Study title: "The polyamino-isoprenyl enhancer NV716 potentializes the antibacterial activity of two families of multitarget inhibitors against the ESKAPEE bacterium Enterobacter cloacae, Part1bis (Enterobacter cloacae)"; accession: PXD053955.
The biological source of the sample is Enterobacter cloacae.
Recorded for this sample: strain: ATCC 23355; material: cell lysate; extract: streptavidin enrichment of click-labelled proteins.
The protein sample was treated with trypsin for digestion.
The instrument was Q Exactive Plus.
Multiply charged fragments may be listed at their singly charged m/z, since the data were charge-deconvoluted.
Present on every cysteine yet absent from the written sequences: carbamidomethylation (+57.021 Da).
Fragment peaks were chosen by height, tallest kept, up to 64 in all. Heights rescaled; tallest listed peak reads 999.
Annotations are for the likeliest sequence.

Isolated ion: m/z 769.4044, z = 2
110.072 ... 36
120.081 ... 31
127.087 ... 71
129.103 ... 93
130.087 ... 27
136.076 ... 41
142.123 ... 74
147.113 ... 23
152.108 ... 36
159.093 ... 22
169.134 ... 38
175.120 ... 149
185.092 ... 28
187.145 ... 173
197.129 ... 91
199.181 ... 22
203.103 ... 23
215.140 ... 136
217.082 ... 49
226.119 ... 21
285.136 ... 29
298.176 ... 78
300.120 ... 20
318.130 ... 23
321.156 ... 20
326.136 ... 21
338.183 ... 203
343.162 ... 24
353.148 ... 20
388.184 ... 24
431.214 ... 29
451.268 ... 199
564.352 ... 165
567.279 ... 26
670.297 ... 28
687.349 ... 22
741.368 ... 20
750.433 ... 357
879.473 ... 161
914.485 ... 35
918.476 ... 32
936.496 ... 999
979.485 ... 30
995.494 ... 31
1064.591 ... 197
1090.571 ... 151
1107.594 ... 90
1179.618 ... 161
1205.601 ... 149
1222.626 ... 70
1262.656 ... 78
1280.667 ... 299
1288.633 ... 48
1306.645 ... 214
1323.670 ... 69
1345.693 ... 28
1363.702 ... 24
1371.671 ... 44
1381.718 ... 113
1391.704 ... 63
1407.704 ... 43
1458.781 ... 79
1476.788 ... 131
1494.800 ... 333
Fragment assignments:
mz,ion
136.076,immonium Y
159.093,immonium W
175.120,y1
185.092,internal-TT-H2O
187.145,a2
197.129,b2-H2O
203.103,internal-TT
215.140,b2
217.082,internal-TD
298.176,b3-H2O
300.120,internal-TTD-H2O
318.130,internal-TTD
321.156,y2-NH3
338.183,y2
388.184,internal-TDK[+43.0058]
431.214,b4
451.268,y3
564.352,y4
750.433,y5
879.473,y6
918.476,y7-H2O
936.496,y7
1090.571,y8-NH3
1107.594,y8
1205.601,y9-NH3
1222.626,y9
1306.645,y10-NH3
1323.670,y10
1345.693,b11-H2O
1363.702,b11
1407.704,y11-NH3
Top candidate: LTTDK[+43.0058]GEWLLYR
Probability: 0.90
Modifications: carbamylation on K5 | Elemental formula: C70H108N18O21 | Theoretical neutral mass: 1536.7936 Da | Explained intensity: 63% | Bond coverage: 10 of 11 | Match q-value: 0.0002 | Species: Enterobacter cloacae | Precursor neutral mass: 1536.794 Da | Stretches of unproven order: L1-T2